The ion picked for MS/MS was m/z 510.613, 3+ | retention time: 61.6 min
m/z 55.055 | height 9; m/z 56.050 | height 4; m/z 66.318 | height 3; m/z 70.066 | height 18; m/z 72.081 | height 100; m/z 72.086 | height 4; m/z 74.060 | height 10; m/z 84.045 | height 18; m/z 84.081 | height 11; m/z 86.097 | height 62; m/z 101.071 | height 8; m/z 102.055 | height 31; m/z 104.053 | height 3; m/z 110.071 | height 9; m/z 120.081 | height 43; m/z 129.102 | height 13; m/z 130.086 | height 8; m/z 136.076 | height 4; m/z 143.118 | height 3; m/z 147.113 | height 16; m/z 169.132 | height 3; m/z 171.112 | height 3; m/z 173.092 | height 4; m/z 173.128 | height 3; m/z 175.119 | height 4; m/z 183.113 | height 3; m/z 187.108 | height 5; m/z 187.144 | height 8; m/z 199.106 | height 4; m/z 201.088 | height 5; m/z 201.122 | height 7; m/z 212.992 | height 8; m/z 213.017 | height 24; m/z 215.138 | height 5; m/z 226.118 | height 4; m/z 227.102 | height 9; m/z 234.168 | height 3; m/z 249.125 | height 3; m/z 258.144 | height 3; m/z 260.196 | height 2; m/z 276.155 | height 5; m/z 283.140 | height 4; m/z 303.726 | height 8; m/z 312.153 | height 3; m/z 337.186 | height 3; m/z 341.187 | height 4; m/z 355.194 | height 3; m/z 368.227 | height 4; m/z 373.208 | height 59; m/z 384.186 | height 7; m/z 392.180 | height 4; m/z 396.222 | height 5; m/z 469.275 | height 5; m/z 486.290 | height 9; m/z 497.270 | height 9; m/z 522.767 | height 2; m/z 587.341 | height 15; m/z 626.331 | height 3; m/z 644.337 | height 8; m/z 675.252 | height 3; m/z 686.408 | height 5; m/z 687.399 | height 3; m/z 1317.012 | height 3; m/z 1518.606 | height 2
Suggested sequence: TPQGIFAEVTLPEK
Probability correct: 0.99
Other candidates: none
Modified residues: none
Matched intensity: 81%
Cleavages seen: 10 of 13
Protein match: rRNA methylase (FTRO_0060190, A0A3F3HGV6)
Protein positions: 87-100
Residues whose order the peaks leave open: T1-P2, Q3-G4, A7-E8
Ions assigned:
mz,ion
70.066,P immonium
72.081,V immonium
74.060,y1^2+
84.045,E-H2O immonium
84.081,K-NH3 immonium
86.097,L/I immonium
101.071,Q immonium
102.055,E immonium
120.081,F immonium
129.102,y1-H2O
130.086,y1-NH3
147.113,y1
171.112,a2
173.092,int(AE-CO)
173.128,int(VT-CO)
183.113,int(VT-H2O)
187.108,y3^2+
187.144,int(TL-CO)
199.106,b2
201.088,int(AE)
201.122,int(VT)
215.138,int(TL)
226.118,int(PQ)
227.102,int(PE)
258.144,y2-H2O
276.155,y2
283.140,int(PQG)
355.194,y3-H2O
373.208,y3
384.186,b4
396.222,int(PQGI)
469.275,a5
486.290,y4
497.270,b5
587.341,y5
626.331,b6-H2O
644.337,b6
686.408,y6

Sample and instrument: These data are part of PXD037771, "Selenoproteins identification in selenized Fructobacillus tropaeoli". The biological material was derived from Fructobacillus tropaeoli. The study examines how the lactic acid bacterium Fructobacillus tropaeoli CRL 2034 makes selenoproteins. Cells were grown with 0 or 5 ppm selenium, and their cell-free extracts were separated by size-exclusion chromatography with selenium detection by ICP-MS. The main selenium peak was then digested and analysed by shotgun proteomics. Experimental condition: strain: CRL 2034; material: cell-free extract; medium: MRSf; time: 24 h growth; extract: size-exclusion chromatography selenium peak fraction, trypsin digest. Digestion: trypsin. MS2 spectra: HCD, acquired on Q Exactive HF.